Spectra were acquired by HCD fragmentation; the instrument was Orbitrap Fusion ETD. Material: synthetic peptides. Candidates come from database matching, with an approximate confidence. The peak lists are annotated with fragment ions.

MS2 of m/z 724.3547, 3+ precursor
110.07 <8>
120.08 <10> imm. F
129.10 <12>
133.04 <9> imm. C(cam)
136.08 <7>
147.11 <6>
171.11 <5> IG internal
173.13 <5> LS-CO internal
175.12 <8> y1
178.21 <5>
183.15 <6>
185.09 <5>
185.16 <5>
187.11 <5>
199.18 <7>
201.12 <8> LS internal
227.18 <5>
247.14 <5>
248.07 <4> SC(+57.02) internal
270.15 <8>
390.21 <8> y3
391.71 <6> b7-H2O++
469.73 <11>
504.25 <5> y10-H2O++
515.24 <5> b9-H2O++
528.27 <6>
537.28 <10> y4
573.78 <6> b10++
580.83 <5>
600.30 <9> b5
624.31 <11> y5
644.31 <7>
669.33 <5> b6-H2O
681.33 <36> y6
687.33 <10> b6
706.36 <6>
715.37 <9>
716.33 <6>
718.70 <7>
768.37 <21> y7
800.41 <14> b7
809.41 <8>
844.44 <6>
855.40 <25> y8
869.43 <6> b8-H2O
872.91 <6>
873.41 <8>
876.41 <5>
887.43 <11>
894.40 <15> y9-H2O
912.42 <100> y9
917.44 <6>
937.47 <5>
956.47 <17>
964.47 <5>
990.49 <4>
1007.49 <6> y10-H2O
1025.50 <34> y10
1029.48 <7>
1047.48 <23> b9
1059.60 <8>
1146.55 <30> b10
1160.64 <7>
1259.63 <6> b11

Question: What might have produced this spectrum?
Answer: KEDNLSLSC(+57.02)VIGSSGSFSQR
P(correct): 99%